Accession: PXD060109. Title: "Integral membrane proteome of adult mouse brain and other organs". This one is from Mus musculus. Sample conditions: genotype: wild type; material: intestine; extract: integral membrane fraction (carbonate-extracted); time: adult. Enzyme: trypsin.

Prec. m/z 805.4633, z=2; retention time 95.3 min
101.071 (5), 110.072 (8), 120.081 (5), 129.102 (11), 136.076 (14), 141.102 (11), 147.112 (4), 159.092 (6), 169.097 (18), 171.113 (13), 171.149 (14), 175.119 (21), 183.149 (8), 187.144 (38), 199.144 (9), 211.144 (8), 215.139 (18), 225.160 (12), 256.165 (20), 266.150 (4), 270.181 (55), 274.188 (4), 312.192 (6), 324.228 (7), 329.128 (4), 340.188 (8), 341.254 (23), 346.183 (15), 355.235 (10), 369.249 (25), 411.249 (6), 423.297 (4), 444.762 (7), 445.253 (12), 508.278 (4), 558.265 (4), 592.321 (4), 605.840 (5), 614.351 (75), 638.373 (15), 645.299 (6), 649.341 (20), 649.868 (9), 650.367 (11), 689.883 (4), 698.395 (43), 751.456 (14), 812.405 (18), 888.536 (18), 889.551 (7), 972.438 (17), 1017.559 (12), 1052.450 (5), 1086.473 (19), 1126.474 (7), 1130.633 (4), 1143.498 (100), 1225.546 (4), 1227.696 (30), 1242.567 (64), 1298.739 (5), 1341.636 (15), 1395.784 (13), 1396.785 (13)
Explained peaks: {"175.12": "y1 +R", "274.19": "y2 +V", "411.25": "y3 +H", "638.37": "y5 +NL", "751.46": "y6 +I", "444.76": "y7²⁺ +H", "1017.56": "y8 +E", "1130.63": "y9 +L", "1227.70": "y10 +P", "614.35": "y10²⁺", "1298.74": "y11 +A", "649.87": "y11²⁺", "1395.78": "y12 +P", "698.40": "y12²⁺", "215.14": "b2 +TL", "312.19": "b3 +P", "605.84": "y10-NH3²⁺", "689.88": "y12-NH3²⁺", "187.14": "a2", "266.15": "int(PAP)", "340.19": "int(PLE)", "508.28": "int(PAPLE)", "110.07": "imm H", "650.37": "y11²⁺ iso1", "1396.79": "y12 iso1"}
Top hit: TLPAPLEHINLHVR
Match probability: 99%
Competing matches: none
Modifications: none; Precursor mass error: +1.3 ppm; Cleavages seen: 11 of 13; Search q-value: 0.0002; Protein match: Sucrase-isomaltase, intestinal (Mgam, A0A571BF69); Organism: Mus musculus; Order not fixed by the main ion series: T1-L2, N10-L11